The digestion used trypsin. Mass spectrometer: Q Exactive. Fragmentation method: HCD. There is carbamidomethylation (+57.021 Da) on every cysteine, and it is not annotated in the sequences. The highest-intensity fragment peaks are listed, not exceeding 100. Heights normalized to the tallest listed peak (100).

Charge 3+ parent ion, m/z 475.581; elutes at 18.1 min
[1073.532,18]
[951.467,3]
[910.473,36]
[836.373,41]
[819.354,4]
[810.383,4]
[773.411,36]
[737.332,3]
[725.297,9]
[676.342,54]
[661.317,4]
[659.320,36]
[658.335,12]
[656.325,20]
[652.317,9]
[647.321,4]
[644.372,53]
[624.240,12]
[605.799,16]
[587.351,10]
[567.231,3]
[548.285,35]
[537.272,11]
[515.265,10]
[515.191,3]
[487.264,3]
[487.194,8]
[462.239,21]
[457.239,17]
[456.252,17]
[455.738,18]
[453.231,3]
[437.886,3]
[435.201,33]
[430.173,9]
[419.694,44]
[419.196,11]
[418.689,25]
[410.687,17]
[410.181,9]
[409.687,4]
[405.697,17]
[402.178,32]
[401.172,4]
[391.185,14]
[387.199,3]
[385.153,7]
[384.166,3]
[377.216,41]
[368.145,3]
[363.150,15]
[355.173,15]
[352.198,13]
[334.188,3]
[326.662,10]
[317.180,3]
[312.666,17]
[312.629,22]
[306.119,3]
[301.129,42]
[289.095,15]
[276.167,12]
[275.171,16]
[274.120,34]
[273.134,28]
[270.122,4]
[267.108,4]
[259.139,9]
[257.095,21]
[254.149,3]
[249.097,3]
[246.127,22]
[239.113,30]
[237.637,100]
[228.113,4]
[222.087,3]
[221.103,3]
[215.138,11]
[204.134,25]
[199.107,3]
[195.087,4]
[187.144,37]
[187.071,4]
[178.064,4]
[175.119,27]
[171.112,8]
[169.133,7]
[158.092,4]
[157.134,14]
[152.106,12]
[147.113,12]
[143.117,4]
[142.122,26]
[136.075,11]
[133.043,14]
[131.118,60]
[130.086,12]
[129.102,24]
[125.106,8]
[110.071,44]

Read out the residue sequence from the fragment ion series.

The precursor m/z of 475.581 at charge 3+ translates to a neutral mass of 1423.721 Da.

Take water plus a proton (19.018) as the start and read the y series from the C-terminus:
y1 175.119: +156.101 = R
y2 276.167: +101.048 = T
y3 377.216: +101.049 = T
y5 587.351: +210.135 = a gap, perhaps L/I + P
y6 644.372: +57.021 = G
y7 773.411: +129.039 = E
y8 910.473: +137.062 = H
y9 1073.532: +163.059 = Y
Whole peptide (MH+) minus the last y ion: 351.20 = a gap, left open

b series read N-terminus first; origin at a proton (1.007):
b2 215.138: +214.131 = a gap, perhaps L/I + T
b3 352.198: +137.060 = H
b4 515.265: +163.067 = Y
b5 652.317: +137.052 = H
b 951.467: +299.150 = a gap, perhaps L/I + W

The complement of y 587.351 lies 113.08 from b 951.467: L/I
The complement of y 377.216 lies 97.05 from b 951.467: P

So far the sequence reads [214.131]HYHEGLPTTR, with masses in place of the unread parts. Each L may be isoleucine.

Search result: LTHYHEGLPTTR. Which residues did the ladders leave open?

Gap 214.131 -> LT (214.132)
Calculated mass 1423.721 Da; observed 1423.721 Da.

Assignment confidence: 99%
Interpreted peaks:
mz,ion
110.071,immonium H
136.075,immonium Y
143.117,int GL-CO
158.092,y1-NH3
171.112,int GL
175.119,y1
187.071,int EG
187.144,a2
199.107,int PT
215.138,b2
221.103,int TH-H2O
237.637,y4²⁺
239.113,int TH
249.097,int HE-H2O
259.139,y2-NH3
267.108,int HE
273.134,int HY-CO
276.167,y2
301.129,int HY
326.662,b5²⁺
334.188,b3-H2O
352.198,b3
377.216,y3
391.185,b6²⁺
410.687,b7-H2O²⁺
419.694,b7²⁺
430.173,int YHE
437.886,y11³⁺
455.738,y8²⁺
456.252,y4-H2O
457.239,y4-NH3
487.194,int YHEG
487.264,a4
515.265,b4
537.272,y9²⁺
567.231,int HYHE
587.351,y5
605.799,y10²⁺
644.372,y6
647.321,y11-H2O²⁺
652.317,b5
656.325,y11²⁺
773.411,y7
910.473,y8
951.467,b8
1073.532,y9
Apparently also in the isolation window: LCQLCAGK, charge 2, m/z 475.23; its peaks: y1 147.113, y2 204.134, b2 274.120, y3 275.171, b3 402.178, y4 435.201, y5 548.285, y6 676.342, y7 836.373